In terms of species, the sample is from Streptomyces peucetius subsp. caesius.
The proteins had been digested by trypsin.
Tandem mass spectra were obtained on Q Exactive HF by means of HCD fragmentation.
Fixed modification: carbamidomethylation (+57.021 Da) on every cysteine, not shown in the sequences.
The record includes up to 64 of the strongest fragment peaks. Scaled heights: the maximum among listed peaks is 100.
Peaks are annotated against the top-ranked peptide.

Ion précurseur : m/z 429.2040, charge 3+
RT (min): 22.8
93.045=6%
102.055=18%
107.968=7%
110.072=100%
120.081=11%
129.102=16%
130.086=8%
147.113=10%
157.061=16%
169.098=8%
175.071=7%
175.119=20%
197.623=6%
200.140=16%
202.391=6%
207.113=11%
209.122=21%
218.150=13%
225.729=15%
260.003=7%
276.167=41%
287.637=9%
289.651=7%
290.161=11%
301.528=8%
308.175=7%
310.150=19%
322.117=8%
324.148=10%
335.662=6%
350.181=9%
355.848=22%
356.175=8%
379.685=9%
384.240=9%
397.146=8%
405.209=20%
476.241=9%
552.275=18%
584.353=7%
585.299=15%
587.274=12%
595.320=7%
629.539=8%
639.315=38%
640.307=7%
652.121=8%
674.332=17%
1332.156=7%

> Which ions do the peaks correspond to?
175.12 = y1 +R | 276.17 = y2 +T | 405.21 = y3 +E | 552.28 = y4 +F | 639.32 = y5 +S | 397.15 = b4 | 324.15 = b6^2 +LH | 379.69 = y6-H2O^2 | 322.12 = b3-H2O | 175.07 = a2 | 102.06 = imm. E | 110.07 = imm. H | 120.08 = imm. F

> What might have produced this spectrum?
1. SDHGLHSFETR, probability 0.99

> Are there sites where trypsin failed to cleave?
None.

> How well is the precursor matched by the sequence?
The theoretical m/z is 429.2022, which gives an error of +4.2 ppm.

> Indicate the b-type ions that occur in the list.
b4 and b6.

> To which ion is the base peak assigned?
The identity of the m/z 110.072 peak is imm. H: the immonium ion of histidine.